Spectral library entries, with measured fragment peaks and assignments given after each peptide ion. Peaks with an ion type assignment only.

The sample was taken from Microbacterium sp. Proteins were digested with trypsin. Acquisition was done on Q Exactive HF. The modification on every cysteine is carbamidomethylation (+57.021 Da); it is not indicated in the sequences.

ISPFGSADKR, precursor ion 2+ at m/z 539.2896
86.097; 52 immonium L/I
173.129; 16 a2
175.119; 14 y1
201.123; 15 b2
217.134; 75 int(PF-CO)
245.128; 15 int(PF)
303.214; 100 y2
439.230; 76 y8++
482.747; 13 y9++
575.246; 19 int(PFGSAD)
633.332; 98 y6
780.401; 70 y7
877.453; 47 y8
Certainty: 99%

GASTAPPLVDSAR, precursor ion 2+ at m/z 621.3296
129.066; 7 b2
175.118; 7 y1
198.087; 2 b3-H2O
216.098; 2 b3
299.135; 12 b4-H2O
317.146; 2 b4
333.186; 10 y3
360.189; 2 a5
370.172; 8 b5-H2O
379.215; 2 y7++
388.181; 3 b5
427.741; 23 y8++
660.376; 2 y6
757.420; 19 y7
837.442; 2 y8-NH3
854.472; 100 y8
925.516; 12 y9
Certainty: 99%

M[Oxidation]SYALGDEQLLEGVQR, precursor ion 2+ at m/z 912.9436
136.075; 50 immonium Y
235.074; 88 b2
398.135; 49 b3
405.177; 29 b4-CH4SO
459.267; 92 y4
469.175; 45 b4
588.306; 39 y5
701.393; 32 y6
1071.567; 48 y9
1243.625; 100 y11
1356.708; 33 y12
Certainty: 99%